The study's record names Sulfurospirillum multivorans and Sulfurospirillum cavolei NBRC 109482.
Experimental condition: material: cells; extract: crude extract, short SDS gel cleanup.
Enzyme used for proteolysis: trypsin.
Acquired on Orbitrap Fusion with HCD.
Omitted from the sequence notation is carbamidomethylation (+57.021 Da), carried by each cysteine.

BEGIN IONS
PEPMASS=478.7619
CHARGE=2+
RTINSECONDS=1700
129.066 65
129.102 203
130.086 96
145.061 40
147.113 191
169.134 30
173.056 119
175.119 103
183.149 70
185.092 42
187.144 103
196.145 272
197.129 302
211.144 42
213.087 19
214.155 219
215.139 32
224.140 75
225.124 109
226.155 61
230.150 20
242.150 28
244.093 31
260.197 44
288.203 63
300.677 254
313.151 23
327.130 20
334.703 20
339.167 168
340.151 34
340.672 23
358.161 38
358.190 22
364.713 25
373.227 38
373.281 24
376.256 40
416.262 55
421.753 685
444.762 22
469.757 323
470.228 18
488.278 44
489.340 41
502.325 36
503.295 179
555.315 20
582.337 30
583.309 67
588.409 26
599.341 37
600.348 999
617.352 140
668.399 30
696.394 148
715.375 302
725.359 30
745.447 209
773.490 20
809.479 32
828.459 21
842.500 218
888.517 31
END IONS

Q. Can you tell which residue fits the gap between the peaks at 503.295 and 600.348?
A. The difference is 97.053, which corresponds to proline (P), residue mass 97.053.

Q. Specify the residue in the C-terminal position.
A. Residue: arginine (R).

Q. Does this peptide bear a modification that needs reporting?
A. No reportable modification.

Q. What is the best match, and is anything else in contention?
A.
* QIDPSQIR [0.99]

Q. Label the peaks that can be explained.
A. y1 = 175.12; int(PS) = 185.09; int(DP) = 213.09; a2 = 214.16; b2-H2O = 224.14; b2-NH3 = 225.12; b2 = 242.15; y2 = 288.20; y5^2 = 300.68; int(PSQ) = 313.15; b3-H2O = 339.17; b3-NH3 = 340.15; y6^2 = 358.19; y3 = 416.26; precursor-H2O^2 = 469.76; y4 = 503.30; y5-H2O = 582.34; y5 = 600.35; y6 = 715.38; y7 = 828.46

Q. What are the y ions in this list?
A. y1, y2, y3, y4, y5, y6 and y7.

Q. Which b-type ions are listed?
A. b2.

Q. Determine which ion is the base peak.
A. m/z 600.348 is y5: the last 5 residues (PSQIR), charge 1+.

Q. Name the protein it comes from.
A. Translation initiation factor IF-2 (infB, A0A2D3W764, Sulfurospirillum cavolei), residues 256 to 263; the same sequence is also encoded elsewhere (other genes: 1).